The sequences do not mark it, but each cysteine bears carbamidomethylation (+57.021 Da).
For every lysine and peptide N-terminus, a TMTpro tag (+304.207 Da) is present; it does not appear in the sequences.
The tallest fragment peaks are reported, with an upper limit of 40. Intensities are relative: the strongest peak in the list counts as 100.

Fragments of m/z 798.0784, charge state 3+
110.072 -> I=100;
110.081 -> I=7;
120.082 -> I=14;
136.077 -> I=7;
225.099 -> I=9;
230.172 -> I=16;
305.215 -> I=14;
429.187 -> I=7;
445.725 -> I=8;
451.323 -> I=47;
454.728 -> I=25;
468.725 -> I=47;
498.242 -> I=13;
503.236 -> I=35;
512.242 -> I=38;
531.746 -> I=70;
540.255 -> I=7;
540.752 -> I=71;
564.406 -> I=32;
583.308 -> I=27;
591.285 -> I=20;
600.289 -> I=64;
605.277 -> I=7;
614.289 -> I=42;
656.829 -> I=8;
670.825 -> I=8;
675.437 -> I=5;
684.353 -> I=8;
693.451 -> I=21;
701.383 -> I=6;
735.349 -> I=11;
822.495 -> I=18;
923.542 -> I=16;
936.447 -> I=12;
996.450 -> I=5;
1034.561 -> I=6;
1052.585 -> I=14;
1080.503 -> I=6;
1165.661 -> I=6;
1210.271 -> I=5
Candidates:
  YDTDHSGFIETEELK (99%)
PTMs: only the fixed ones | Molecular formula: C94[13C]14H164N20[15N]4O36 | Monoisotopic mass: 2391.2091 Da | Explained intensity: 77% | Backbone bonds with an ion: 12 of 14 | Source protein: Calbindin (Calb1, P12658) | Protein positions: 110-124 | Species: Mus musculus | Neutral mass: 2391.213 Da
Fragment ions: {"H immonium": 110.072, "b7^2": 540.752, "b7-H2O^2": 531.746, "b5^2": 468.725, "y1": 451.323, "b8^2": 614.289, "b6^2": 512.242, "b6-H2O^2": 503.236, "y2": 564.406, "b2": 583.308, "y3": 693.451, "y4": 822.495, "y5": 923.542, "whole tag": 305.215, "y6": 1052.585, "F immonium": 120.082, "b5": 936.447, "b10^2": 735.349, "int(HS)": 225.099, "b3": 684.353, "b9^2": 670.825, "b8-H2O^2": 605.277, "Y immonium": 136.077, "y7": 1165.661, "b7": 1080.503, "y3-H2O": 675.437}

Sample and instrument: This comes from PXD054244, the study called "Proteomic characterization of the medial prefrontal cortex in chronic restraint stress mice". The analysed material came from Mus musculus. Protein cleavage by trypsin. For these measurements the instrument was Orbitrap Fusion Lumos.